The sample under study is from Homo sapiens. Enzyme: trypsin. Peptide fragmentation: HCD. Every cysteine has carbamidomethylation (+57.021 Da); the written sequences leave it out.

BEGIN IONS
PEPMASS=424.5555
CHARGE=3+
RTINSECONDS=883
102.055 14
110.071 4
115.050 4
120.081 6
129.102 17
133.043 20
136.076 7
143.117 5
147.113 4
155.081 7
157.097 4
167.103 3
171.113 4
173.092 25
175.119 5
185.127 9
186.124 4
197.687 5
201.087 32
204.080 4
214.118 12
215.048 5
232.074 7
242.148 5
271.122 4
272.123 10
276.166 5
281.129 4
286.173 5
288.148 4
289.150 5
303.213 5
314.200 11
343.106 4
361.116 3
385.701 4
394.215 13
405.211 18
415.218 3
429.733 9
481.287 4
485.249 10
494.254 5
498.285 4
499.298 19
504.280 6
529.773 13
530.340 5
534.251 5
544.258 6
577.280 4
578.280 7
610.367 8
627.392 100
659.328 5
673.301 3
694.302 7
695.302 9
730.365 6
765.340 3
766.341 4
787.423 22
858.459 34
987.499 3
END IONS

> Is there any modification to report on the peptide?
None to report.

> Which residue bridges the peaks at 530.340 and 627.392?
The spacing comes out at 97.052. That corresponds to proline (P), residue mass 97.053.

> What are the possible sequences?
GGVAEACPNIRK
Posterior probability: 99%
Could also be: n/a

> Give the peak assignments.
102.055 = immonium E; 115.050 = b2+; 129.102 = y1-H2O+; 133.043 = immonium C(cam); 143.117 = int. VA-CO; 147.113 = y1+; 157.097 = int. GV; 171.113 = int. VA; 173.092 = int. AE-CO; 186.124 = a3+; 201.087 = int. AE; 204.080 = int. AC-CO; 214.118 = b3+; 232.074 = int. AC; 272.123 = int. AEA; 303.213 = y2+; 314.200 = y5++; 343.106 = int. EAC-H2O; 361.116 = int. EAC; 385.701 = y6-NH3++; 394.215 = y6++; 429.733 = y7++; 481.287 = int. PNIR; 485.249 = y8-H2O++; 494.254 = y8++; 529.773 = y9++; 530.340 = y4+; 610.367 = y5-NH3+; 627.392 = y5+; 787.423 = y6+; 858.459 = y7+; 987.499 = y8+

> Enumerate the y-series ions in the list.
y1, y2, y4, y5, y6, y7, y8 and y9.

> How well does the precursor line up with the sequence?
The expected m/z is 424.5557, making the error -0.4 ppm.

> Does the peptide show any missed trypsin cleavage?
Cleavage was missed after R11, for a total of 1.